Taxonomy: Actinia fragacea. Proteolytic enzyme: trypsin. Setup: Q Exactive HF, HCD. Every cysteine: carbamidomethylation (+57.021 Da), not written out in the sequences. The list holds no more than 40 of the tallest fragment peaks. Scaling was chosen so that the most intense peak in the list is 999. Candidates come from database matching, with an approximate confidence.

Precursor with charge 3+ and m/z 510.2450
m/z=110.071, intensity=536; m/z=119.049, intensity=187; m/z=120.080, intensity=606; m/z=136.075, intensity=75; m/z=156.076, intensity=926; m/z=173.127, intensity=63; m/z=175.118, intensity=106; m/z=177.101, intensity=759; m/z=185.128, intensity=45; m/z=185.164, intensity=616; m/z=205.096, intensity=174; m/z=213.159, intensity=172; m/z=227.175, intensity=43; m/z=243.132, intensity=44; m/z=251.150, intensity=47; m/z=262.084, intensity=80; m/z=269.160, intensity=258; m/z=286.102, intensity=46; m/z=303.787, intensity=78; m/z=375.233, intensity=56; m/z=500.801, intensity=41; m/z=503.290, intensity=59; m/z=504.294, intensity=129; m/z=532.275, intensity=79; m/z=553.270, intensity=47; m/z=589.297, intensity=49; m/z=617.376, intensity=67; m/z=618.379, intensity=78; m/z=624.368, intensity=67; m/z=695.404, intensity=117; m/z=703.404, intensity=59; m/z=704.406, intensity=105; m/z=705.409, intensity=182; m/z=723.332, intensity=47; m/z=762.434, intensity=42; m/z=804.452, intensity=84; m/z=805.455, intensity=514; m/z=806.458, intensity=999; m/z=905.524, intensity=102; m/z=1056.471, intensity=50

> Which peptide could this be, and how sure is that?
{"GFM[Oxidation]NSSGHAILEIH": "99%"}

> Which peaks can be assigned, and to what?
y1 156.08
y2 269.16
y5 624.37
y6 695.40
y10++ 532.28
y11++ 589.30
b2 205.10
y2-H2O 251.15
a2 177.10
AI internal 185.13
IL internal 227.18
LE internal 243.13
M[Oxidation]N internal 262.08
imm(H) 110.07
imm(F) 120.08